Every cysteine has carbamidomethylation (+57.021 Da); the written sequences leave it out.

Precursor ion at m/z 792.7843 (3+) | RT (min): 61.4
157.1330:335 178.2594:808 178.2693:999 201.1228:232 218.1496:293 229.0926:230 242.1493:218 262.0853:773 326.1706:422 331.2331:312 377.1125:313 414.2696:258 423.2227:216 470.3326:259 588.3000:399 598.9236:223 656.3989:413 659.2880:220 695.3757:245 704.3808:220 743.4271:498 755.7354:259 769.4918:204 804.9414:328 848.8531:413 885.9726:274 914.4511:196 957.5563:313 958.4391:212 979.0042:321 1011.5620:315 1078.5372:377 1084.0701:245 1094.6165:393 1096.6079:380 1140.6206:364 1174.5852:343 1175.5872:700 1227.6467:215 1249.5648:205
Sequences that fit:
  AIGISNFNHLQVEAILNKPGLK [90%]
Mods: none
Elemental formula: C108H178N30O30
Theoretical neutral mass: 2375.3325 Da
Precursor error: -0.6 ppm
Intensity explained: 12%
Cleavages seen: 5 of 21
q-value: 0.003
Order not shown by the fragments: A1-I2, S5-I15, L16-K18, P19-K22
Identified fragments: 157.1330 is a2, 242.1493 is b3, 414.2696 is y4, 769.4918 is y7, 1011.5620 is y18++, 1096.6079 is y20++

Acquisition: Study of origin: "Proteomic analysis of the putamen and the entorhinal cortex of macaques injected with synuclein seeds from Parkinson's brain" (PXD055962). Sample conditions: organism: Papio (baboon). Cleavage enzyme: trypsin. Which instrument and fragmentation? Orbitrap Fusion Lumos and HCD.